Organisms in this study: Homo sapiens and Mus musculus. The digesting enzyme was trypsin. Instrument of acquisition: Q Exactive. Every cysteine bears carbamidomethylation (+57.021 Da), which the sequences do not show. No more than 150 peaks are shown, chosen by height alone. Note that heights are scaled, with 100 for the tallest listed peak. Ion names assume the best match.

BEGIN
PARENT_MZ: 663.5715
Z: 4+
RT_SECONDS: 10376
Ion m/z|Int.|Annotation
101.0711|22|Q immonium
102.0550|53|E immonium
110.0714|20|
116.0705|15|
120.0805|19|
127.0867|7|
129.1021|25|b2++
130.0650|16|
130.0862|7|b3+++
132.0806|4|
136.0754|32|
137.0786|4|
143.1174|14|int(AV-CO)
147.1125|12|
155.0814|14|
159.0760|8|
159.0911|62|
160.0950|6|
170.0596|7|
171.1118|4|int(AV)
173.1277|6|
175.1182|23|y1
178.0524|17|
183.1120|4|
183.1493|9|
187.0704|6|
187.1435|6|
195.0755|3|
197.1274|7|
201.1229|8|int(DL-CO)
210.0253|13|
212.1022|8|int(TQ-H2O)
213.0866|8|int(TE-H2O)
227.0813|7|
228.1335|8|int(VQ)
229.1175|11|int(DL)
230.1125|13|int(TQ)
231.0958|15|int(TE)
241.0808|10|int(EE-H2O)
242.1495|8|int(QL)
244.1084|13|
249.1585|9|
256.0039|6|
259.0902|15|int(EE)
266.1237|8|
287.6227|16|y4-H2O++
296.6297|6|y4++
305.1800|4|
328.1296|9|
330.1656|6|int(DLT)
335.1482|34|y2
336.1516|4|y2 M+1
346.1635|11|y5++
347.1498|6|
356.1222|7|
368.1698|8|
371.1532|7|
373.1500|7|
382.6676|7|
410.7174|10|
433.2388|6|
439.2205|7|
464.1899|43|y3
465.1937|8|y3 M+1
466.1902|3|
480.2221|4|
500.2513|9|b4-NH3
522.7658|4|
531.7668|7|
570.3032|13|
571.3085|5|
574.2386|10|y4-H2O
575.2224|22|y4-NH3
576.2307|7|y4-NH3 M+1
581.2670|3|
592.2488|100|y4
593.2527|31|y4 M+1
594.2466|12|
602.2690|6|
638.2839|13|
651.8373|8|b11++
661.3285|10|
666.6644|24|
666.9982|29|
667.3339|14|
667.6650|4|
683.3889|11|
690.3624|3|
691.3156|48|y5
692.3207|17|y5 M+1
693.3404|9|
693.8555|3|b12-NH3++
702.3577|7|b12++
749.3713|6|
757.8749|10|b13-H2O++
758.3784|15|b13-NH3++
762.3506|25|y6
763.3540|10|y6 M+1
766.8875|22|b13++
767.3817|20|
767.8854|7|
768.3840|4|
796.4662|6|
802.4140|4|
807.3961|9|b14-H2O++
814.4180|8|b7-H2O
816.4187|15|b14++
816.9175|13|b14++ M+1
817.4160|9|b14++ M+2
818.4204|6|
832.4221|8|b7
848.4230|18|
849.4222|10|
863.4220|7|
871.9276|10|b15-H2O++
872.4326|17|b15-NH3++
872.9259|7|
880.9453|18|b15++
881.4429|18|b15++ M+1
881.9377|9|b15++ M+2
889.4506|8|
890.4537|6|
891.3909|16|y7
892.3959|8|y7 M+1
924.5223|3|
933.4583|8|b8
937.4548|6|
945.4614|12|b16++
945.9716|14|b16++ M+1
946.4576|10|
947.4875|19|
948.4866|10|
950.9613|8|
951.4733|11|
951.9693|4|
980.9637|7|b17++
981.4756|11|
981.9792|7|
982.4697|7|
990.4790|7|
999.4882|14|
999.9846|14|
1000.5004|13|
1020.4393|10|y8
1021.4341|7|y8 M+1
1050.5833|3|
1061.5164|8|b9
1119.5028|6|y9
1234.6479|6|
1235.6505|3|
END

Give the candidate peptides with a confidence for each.
KKMESDLTQLQTEVEEAVQECR (prob. 99%)

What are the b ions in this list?
b2, b3, b7, b8, b9, b11, b12, b13, b14, b15, b16 and b17.